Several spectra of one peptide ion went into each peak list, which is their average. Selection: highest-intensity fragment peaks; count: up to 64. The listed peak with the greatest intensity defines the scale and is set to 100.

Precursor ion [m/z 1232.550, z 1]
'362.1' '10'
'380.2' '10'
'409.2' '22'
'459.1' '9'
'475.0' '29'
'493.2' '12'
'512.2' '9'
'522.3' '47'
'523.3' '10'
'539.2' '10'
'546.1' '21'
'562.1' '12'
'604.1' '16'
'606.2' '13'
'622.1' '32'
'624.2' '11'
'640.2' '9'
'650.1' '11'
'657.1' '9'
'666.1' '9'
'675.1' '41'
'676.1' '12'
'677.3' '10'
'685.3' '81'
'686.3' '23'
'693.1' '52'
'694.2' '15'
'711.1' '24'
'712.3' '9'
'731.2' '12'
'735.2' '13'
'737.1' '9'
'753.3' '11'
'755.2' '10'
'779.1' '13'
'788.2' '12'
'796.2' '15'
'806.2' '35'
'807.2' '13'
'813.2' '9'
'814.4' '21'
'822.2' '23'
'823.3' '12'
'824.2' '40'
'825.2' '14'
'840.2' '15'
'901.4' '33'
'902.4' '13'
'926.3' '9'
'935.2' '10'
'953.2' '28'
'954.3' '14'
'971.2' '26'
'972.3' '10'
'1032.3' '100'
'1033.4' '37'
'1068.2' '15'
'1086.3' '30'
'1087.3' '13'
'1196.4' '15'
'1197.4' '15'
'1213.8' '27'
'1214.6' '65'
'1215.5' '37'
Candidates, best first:
  AEMSEYLFDK (prob. 99%)
Modifications: none
Chemical formula: C55H81N11O19S
From protein: Integration host factor subunit alpha (ihfA, P0A6X7)
Residues: 6-15
Species: Escherichia coli
Order not fixed by the main ion series: A1-E2
Annotation: 409.2 y(3); 522.3 y(4); 523.3 y(4) 13C; 685.3 y(5); 686.3 y(5) 13C; 693.1 b(6)-H2O; 694.2 b(6)-H2O 13C; 711.1 b(6); 796.2 a(7) or y(6)-H2O; 806.2 b(7)-H2O; 807.2 b(7)-H2O 13C; 814.4 y(6); 824.2 b(7); 825.2 b(7) 13C; 901.4 y(7); 902.4 y(7) 13C; 953.2 b(8)-H2O; 954.3 b(8)-H2O 13C; 971.2 b(8); 972.3 b(8) 13C; 1032.3 y(8); 1033.4 y(8) 13C; 1068.2 b(9)-H2O; 1086.3 b(9); 1087.3 b(9) 13C; 1214.6 precursor-H2O

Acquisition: Taxon: Escherichia coli. Fragmentation used: CID. The fragment scans are low resolution (about ±0.5 m/z).